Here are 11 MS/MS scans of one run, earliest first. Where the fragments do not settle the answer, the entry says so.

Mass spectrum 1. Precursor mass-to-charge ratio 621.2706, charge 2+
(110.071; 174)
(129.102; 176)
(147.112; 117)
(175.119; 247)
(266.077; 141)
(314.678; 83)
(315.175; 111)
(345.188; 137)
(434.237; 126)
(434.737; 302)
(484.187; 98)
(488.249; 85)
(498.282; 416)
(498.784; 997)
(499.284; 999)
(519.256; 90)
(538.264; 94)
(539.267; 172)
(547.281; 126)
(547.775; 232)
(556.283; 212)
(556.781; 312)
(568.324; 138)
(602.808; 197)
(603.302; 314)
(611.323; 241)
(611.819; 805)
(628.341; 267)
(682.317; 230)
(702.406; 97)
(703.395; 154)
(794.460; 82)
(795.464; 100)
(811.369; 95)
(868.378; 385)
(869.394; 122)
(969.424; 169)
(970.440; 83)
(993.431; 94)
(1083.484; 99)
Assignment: ASNTGEYESQR
Confidence: fairly high, 90%
Also possible: none
Fragment matches: 175.12 is y1; 519.26 is y4; 682.32 is y5; 811.37 is y6; 868.38 is y7; 969.42 is y8; 1083.48 is y9

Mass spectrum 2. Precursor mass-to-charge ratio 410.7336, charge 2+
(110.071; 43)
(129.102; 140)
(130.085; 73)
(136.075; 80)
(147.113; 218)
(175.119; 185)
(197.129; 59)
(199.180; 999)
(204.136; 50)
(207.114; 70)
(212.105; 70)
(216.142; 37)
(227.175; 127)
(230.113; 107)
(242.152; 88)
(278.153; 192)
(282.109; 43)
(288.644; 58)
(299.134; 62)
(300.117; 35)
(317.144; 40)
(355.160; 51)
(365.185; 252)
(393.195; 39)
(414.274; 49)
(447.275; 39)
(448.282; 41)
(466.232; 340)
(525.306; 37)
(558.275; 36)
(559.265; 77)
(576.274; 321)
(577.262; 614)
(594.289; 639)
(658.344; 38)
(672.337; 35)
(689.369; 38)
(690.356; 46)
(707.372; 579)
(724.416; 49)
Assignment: LLQTSMK
Confidence: high, 99%
Also possible: none
Fragment matches: 129.10 is y1-H2O; 130.09 is y1-NH3; 147.11 is y1; 199.18 is a2; 212.11 is QT-H2O internal; 227.18 is b2; 230.11 is QT internal; 242.15 is LQ internal; 278.15 is y2; 288.64 is y5-H2O++; 299.13 is QTS-H2O internal; 317.14 is QTS internal; 365.19 is y3; 466.23 is y4; 525.31 is b5-H2O; 576.27 is y5-H2O; 577.26 is y5-NH3; 594.29 is y5; 689.37 is y6-H2O; 707.37 is y6

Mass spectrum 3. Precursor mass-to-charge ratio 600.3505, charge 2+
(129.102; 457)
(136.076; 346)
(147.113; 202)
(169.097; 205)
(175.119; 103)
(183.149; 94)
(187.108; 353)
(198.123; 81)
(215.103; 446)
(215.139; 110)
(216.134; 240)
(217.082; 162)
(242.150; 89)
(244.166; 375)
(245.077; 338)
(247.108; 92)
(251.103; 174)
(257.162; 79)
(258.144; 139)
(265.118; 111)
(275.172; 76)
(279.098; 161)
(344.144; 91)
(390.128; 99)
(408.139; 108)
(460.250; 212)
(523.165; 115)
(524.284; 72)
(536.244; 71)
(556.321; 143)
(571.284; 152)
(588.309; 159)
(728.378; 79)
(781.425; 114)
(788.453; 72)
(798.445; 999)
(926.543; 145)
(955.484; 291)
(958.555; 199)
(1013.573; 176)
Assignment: LQGIGEEVVKK
Confidence: medium, 75%
Also possible: QIGRNLRSQK [very low, 10%]
Fragment matches under the best match: 129.10 is y1-H2O; 147.11 is y1; 242.15 is b2; 788.45 is y7; 958.56 is y9
Apparently also in the isolation window: VDEYDYSKPIQGQQK/3 at m/z 599.96, with 215.10 is b2; 275.17 is y2; 344.14 is b3; 460.25 is y4; 588.31 is y5; 798.45 is y7; 926.54 is y8; 1013.57 is y9

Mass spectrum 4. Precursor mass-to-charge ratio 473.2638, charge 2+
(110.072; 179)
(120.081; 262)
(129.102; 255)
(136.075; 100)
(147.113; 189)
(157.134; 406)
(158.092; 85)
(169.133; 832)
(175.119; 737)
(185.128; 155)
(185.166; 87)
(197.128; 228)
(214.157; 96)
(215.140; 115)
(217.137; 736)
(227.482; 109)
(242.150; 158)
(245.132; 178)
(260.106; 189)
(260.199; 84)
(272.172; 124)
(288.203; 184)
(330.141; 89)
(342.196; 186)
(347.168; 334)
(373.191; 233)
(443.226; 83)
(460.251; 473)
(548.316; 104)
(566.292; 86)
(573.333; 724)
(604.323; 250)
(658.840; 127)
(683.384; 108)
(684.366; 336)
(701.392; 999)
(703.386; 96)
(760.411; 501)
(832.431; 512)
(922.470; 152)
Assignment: IMQLLGDR
Confidence: high, 99%
Also possible: none
Fragment matches: 158.09 is y1-NH3; 175.12 is y1; 217.14 is a2; 245.13 is b2; 260.11 is MQ internal; 330.14 is y3-NH3; 342.20 is y6-H2O++; 347.17 is y3; 373.19 is b3; 443.23 is y4-NH3; 460.25 is y4; 573.33 is y5; 683.38 is y6-H2O; 684.37 is y6-NH3; 701.39 is y6; 832.43 is y7
Apparently also in the isolation window: ALGVNAMLR/2 at m/z 472.77, with 185.13 is b2; 242.15 is b3; 288.20 is y2; 604.32 is y5; 703.39 is y6; 760.41 is y7

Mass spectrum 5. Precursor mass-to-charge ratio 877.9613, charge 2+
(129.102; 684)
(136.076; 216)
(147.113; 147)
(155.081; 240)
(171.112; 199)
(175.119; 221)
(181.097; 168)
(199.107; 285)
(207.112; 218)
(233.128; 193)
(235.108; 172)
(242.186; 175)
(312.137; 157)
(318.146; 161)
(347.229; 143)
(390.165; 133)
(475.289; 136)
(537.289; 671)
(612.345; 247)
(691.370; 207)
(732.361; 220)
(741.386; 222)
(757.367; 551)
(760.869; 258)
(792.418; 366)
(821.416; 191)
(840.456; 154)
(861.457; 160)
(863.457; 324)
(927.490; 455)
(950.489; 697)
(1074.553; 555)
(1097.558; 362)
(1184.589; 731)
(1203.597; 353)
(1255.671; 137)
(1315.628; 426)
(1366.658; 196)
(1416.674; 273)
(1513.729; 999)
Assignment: LKPTMSFSATSASSLAR
Confidence: high, 99%
Also possible: none
Fragment matches: 171.11 is PT-CO internal; 175.12 is y1; 181.10 is PT-H2O internal; 199.11 is PT internal; 242.19 is b2; 691.37 is y7; 757.37 is y15++; 792.42 is y8; 821.42 is y16++; 863.46 is y9; 950.49 is y10; 1097.56 is y11; 1184.59 is y12; 1315.63 is y13; 1416.67 is y14; 1513.73 is y15
Apparently also in the isolation window: YAGPYEFSVEHQSLK/2 at m/z 877.91, with 147.11 is y1; 235.11 is b2; 347.23 is y3; 475.29 is y4; 612.35 is y5; 741.39 is y6; 840.46 is y7; 927.49 is y8; 1074.55 is y9; 1203.60 is y10; 1366.66 is y11

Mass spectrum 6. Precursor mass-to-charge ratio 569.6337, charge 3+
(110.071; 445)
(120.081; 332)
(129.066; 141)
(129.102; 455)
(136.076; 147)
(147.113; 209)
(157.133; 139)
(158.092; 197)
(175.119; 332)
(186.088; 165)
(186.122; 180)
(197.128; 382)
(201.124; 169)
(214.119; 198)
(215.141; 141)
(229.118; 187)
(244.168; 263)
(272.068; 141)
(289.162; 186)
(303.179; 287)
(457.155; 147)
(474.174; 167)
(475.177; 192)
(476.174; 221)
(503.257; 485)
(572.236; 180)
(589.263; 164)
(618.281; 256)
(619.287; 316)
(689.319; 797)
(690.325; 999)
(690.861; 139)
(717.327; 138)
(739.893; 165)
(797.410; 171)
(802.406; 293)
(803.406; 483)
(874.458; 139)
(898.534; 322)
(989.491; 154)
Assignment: LDVFDDKEKDLLEK
Confidence: low, 60%
Also possible: none
Fragment matches: 120.08 is imm. F; 129.10 is y1-H2O; 147.11 is y1; 201.12 is a2; 229.12 is b2; 739.89 is y12++; 797.41 is y13++

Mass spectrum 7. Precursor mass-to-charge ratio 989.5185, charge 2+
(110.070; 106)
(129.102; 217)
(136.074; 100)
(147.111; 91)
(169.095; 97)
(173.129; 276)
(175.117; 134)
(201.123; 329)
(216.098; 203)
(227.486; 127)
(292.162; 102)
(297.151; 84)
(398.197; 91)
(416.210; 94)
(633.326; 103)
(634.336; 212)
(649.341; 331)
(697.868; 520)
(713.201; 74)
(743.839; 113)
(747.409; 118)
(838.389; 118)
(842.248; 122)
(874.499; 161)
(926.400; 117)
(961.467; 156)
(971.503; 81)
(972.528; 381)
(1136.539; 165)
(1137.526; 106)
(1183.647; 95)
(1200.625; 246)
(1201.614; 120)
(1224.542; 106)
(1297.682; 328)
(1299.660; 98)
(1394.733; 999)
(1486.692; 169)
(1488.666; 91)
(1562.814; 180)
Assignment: SLSQPAPPPMPILSQSEAK
Confidence: fairly high, 90%
Also possible: none
Fragment matches: 129.10 is y1-H2O; 147.11 is y1; 169.10 is PA internal; 173.13 is a2; 201.12 is b2; 216.10 is SQ internal; 292.16 is PPP internal; 398.20 is b4-H2O; 416.21 is b4; 649.34 is y12++; 697.87 is y13++; 972.53 is y9; 1200.63 is y11; 1297.68 is y12; 1394.73 is y13; 1562.81 is y15

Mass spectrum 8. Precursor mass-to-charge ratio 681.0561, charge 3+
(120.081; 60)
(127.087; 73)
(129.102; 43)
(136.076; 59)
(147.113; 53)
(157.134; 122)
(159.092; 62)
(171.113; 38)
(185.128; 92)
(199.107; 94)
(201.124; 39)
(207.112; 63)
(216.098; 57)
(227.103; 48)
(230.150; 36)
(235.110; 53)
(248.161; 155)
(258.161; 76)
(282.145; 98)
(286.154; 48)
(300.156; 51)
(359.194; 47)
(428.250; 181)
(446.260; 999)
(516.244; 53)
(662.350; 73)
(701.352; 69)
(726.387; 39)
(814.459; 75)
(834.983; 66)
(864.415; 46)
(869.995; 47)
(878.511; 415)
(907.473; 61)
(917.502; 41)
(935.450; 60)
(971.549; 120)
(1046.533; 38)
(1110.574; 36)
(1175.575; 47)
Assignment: VWSTFLRPELVRPALEK
Confidence: fairly high, 90%
Also possible: none
Fragment matches: 120.08 is imm. F; 129.10 is y1-H2O; 147.11 is y1; 159.09 is imm. W; 258.16 is a2; 286.15 is b2; 834.98 is y14++; 870.00 is y15-NH3++; 878.51 is y15++; 971.55 is y16++

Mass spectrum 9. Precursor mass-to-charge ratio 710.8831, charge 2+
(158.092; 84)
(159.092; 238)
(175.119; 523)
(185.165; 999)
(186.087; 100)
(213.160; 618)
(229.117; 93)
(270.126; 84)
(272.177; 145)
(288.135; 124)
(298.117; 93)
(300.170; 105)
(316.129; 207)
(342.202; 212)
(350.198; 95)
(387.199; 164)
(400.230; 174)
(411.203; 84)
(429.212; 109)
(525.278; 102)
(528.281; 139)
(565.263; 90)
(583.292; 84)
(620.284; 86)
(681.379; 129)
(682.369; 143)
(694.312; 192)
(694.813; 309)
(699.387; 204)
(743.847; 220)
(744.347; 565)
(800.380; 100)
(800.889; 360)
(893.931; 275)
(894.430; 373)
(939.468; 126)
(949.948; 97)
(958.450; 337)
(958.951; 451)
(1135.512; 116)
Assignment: LPGTIWSYTQVR
Confidence: low, 60%
Also possible: LWDLTTGTTTRR [very low, 10%]
Fragment matches under the best match: 158.09 is y1-NH3; 159.09 is imm. W; 175.12 is y1; 939.47 is y7
Apparently also in the isolation window: LVEWIVMQC[Carbamidomethyl]GPDVGRPDR/3 at m/z 709.69, with 213.16 is b2; 342.20 is b3; 387.20 is y3; 528.28 is b4; 699.39 is y6

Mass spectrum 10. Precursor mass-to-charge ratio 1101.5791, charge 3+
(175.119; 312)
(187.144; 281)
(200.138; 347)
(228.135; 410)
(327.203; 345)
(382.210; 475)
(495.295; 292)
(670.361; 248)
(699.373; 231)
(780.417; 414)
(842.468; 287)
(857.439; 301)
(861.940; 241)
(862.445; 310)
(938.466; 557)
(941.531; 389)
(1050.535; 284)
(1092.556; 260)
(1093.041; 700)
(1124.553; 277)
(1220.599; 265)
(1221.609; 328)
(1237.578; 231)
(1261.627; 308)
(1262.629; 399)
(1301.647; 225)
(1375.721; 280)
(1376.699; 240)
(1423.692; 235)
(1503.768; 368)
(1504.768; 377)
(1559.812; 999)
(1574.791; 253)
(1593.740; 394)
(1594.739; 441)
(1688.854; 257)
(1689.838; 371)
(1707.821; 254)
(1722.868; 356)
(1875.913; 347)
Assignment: KEVGDVTIVVNNAGAIYPADLLSTKDEEITK
Confidence: low, 60%
Also possible: none
Fragment matches: 670.36 is b13++; 780.42 is y14++; 842.47 is b8; 861.94 is y15++; 862.45 is y7; 941.53 is b9; 1050.54 is y9; 1559.81 is y14; 1722.87 is y15

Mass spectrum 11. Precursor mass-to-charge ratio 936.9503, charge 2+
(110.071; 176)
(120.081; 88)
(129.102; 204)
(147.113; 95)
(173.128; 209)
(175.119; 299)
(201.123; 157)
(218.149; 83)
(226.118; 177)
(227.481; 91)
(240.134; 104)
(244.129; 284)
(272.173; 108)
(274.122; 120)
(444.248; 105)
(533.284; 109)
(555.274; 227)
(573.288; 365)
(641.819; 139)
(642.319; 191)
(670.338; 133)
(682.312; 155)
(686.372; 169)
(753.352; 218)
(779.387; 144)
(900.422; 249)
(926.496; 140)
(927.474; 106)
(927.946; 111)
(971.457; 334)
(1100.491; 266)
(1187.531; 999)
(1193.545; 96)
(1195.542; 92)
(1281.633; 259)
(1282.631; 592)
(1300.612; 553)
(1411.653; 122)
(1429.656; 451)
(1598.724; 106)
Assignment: SLDKEISEAFASTGFDR
Confidence: high, 99%
Also possible: none
Fragment matches: 120.08 is imm. F; 173.13 is a2; 175.12 is y1; 201.12 is b2; 244.13 is DK internal; 444.25 is b4; 555.27 is b5-H2O; 573.29 is b5; 682.31 is y6; 686.37 is b6; 753.35 is y7; 779.39 is y14++; 900.42 is y8; 927.95 is precursor-H2O++; 971.46 is y9; 1100.49 is y10; 1187.53 is y11; 1300.61 is y12; 1411.65 is y13-H2O; 1429.66 is y13

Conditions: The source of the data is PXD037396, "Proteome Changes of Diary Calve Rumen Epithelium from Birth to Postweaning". Species of origin: Bos taurus. Sample details: strain: Holstein; material: rumen epithelium. Proteolysis: trypsin. Note that the data were acquired on Q Exactive HF with HCD fragmentation.